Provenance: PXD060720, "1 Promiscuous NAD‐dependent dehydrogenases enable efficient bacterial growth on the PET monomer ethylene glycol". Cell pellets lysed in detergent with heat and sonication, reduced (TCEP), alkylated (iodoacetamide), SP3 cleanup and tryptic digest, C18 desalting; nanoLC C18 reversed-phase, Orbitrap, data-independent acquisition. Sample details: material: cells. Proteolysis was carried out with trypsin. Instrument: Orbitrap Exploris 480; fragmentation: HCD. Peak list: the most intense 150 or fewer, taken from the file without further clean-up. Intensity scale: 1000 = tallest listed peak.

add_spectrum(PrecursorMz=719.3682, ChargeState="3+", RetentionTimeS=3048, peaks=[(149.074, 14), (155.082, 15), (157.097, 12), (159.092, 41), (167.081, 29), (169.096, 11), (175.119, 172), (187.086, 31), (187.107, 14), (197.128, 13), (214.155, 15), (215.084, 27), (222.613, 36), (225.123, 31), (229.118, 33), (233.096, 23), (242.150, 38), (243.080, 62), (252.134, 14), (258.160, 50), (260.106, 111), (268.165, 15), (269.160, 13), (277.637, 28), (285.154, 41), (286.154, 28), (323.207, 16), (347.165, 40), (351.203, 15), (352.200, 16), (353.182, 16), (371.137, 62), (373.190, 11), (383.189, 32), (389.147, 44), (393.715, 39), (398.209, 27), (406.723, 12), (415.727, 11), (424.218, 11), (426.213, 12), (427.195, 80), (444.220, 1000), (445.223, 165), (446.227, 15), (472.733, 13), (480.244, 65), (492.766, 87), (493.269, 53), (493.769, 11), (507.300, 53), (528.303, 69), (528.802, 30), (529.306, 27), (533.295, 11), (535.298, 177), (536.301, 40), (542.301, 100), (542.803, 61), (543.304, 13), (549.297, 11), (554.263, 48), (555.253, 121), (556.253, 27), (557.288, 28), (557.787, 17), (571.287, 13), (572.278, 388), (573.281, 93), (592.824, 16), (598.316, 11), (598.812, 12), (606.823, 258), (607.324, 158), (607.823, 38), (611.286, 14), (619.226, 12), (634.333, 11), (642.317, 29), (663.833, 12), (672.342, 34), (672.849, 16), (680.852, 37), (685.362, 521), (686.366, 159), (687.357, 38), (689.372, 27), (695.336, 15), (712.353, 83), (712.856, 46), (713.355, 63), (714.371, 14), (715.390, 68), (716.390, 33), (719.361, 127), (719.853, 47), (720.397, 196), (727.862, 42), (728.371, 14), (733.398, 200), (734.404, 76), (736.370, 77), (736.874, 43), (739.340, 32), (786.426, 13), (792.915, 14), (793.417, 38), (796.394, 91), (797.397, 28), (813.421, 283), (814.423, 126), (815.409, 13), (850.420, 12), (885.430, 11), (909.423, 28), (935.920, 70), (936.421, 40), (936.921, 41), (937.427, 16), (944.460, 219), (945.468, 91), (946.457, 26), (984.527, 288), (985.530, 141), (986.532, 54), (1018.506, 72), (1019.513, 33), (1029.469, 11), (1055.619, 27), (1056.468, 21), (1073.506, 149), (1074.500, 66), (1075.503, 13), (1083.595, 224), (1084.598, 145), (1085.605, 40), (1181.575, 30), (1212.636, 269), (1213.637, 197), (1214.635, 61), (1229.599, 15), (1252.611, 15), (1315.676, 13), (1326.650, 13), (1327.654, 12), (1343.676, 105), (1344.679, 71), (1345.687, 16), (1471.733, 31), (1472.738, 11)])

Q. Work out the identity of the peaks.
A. y1 = 175.119; y3 = 347.165; y4 = 444.220; y4++ = 222.613; y5 = 572.278; y6 = 685.362; y7 = 813.421; y8 = 944.460; y8++ = 472.733; y9 = 1073.506; y11 = 1229.599; y12 = 1326.650; y12++ = 663.833; y13++ = 712.353; b2 = 157.097; b3 = 285.154; b5 = 535.298; b7 = 733.398; b8++ = 415.727; b10 = 984.527; b10++ = 492.766; b11 = 1083.595; b11++ = 542.301; b12 = 1212.636; b12++ = 606.823; b13 = 1343.676; b13++ = 672.342; b14 = 1471.733; b14++ = 736.370; b15++ = 792.915; y4-H2O = 426.213; y4-NH3 = 427.195; y5-H2O = 554.263; y5-NH3 = 555.253; y5-H2O++ = 277.637; y7-NH3 = 796.394; y7-H2O++ = 398.209; y9-NH3 = 1056.468; b7-H2O = 715.390; b8-H2O++ = 406.723; b11-H2O++ = 533.295; b14-NH3++ = 727.862; a5 = 507.300; a13 = 1315.676; PG internal = 155.082; QL-CO internal = 214.155; VE internal = 229.118; QL internal = 242.150; PPG internal = 252.134; MQ internal = 260.106; PPGV internal = 351.203; TPPG internal = 353.182; EMQ-H2O internal = 371.137; MQL internal = 373.190; PGVE internal = 383.189; EMQ internal = 389.147; PPGVE internal = 480.244; PPGVEM internal = 611.286; y4 iso1 = 445.223; y4 iso2 = 446.227; b10++ iso1 = 493.269; b10++ iso2 = 493.769; b5 iso1 = 536.301; b11++ iso1 = 542.803; b11++ iso2 = 543.304; y5-NH3 iso1 = 556.253; y5 iso1 = 573.281; b12++ iso1 = 607.324; b12++ iso2 = 607.823; b13++ iso1 = 672.849; y6 iso1 = 686.366; y13++ iso1 = 712.856; y13++ iso2 = 713.355; b7-H2O iso1 = 716.390; b14-NH3++ iso1 = 728.371; b7 iso1 = 734.404; b14++ iso1 = 736.874; y7-NH3 iso1 = 797.397; y7 iso1 = 814.423; y8 iso1 = 945.468; b10 iso1 = 985.530; b10 iso2 = 986.532; b11 iso1 = 1084.598; b11 iso2 = 1085.605; b12 iso1 = 1213.637; b12 iso2 = 1214.635; y12 iso1 = 1327.654; b13 iso1 = 1344.679; b13 iso2 = 1345.687; b14 iso1 = 1472.738

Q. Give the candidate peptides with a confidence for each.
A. VGQLHPTPPGVEMQLQPGDR (0.99)